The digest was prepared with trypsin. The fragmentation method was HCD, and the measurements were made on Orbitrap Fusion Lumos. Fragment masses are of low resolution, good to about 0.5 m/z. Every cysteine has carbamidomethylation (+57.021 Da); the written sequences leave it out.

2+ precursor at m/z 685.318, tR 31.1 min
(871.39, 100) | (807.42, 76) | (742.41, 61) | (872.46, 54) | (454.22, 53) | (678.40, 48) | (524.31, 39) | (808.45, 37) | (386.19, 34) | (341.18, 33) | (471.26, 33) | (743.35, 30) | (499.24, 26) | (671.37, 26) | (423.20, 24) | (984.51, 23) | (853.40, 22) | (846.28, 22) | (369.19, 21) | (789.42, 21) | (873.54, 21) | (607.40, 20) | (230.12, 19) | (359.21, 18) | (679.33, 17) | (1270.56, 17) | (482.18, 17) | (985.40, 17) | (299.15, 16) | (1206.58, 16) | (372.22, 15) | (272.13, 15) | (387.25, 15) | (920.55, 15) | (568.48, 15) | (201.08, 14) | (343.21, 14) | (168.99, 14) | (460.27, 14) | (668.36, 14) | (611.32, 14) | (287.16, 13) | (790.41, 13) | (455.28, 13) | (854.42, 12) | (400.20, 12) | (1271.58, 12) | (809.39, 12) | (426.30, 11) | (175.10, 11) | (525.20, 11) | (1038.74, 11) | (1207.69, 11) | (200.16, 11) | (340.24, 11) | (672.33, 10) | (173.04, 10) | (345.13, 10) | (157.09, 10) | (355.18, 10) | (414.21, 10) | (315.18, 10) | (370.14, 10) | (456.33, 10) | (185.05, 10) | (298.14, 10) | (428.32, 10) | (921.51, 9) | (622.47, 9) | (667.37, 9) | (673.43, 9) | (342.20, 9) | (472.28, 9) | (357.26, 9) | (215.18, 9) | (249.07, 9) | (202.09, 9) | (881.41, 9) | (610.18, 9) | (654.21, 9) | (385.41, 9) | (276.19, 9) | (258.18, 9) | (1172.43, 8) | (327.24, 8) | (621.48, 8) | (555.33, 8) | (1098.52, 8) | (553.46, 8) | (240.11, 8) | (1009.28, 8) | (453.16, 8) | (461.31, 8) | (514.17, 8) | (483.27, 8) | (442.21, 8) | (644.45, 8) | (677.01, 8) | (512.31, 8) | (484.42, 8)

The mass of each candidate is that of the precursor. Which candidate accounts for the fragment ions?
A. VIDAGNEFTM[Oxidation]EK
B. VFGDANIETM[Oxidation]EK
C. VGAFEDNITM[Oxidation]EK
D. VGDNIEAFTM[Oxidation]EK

Candidate D, VGDNIEAFTM[Oxidation]EK.

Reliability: almost certain
Fragment annotation:
871.39 y7
742.41 y6
872.46 y7 isotope
524.31 y4
386.19 b4
471.26 a5
743.35 y6 isotope
499.24 b5
671.37 y5
423.20 y3
984.51 y8
853.40 y7-H2O
369.19 b4-NH3
607.40 y10++
1270.56 y11
482.18 b5-NH3
985.40 y8 isotope
272.13 b3
611.32 b6-NH3
1271.58 y11 isotope
525.20 y4 isotope
672.33 y5 isotope
157.09 b2
276.19 y2
258.18 y2-H2O
1098.52 y9